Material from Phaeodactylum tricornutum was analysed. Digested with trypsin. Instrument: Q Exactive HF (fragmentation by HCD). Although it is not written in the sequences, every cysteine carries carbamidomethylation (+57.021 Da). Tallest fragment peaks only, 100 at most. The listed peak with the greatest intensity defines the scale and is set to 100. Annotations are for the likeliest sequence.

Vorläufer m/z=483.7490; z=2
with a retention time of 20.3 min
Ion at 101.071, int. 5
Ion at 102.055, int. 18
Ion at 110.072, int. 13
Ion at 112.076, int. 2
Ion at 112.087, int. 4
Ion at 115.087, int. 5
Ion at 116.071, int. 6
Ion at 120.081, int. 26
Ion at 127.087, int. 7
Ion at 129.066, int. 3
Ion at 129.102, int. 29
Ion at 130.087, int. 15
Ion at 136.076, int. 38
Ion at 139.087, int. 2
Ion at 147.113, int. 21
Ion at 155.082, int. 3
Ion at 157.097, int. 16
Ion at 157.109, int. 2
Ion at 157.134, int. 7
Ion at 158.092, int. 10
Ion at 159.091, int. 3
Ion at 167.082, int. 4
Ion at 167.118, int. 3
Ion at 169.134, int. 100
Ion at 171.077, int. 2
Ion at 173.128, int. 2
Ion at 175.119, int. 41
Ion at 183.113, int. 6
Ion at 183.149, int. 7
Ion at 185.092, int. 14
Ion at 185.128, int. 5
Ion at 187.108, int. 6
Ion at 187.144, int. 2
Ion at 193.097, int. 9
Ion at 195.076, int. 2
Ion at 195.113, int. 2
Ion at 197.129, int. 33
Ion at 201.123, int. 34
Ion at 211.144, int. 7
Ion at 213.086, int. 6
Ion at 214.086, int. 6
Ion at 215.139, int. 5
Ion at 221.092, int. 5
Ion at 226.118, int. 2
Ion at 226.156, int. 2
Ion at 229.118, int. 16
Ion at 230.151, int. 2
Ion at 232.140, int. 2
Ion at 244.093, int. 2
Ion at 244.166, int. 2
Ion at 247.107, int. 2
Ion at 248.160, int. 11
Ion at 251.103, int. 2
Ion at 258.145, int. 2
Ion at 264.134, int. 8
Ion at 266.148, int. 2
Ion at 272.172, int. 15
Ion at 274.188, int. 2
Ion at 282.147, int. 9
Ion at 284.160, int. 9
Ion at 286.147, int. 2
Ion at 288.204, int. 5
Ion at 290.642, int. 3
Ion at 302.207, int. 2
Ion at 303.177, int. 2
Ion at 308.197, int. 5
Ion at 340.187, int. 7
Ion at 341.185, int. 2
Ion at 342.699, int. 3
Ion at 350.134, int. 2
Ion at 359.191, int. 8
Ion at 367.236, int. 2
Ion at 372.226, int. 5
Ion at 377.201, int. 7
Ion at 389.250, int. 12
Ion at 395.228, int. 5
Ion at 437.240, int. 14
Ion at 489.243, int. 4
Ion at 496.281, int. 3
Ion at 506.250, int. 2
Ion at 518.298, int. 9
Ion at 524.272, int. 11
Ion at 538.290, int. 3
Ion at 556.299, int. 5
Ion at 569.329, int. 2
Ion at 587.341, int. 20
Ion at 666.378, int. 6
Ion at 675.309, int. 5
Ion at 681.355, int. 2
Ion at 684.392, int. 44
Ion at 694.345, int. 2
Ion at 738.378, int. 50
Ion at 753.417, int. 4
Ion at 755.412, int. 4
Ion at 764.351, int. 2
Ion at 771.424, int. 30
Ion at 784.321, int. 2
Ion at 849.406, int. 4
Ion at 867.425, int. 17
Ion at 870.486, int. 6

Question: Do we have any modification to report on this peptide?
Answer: Negative.

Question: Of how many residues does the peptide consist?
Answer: 8 residues long.

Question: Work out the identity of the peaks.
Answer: y6 at 738.378 | y1 at 175.119 | immonium Y at 136.076 | a2 at 201.123 | immonium E at 102.055 | y7 at 867.425 | b2 at 229.118 | y3 at 389.250 | y1-NH3 at 158.092 | y4 at 518.298 | y3-NH3 at 372.226 | y2 at 288.204 | y7-H2O at 849.406 | immonium R-NH3 at 112.087 | a3 at 258.145 | internal EGY at 350.134 | y5 at 681.355 | y5^2 at 341.185 | y1-H2O at 157.109

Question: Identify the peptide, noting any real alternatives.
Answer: VEGYETIR 0.99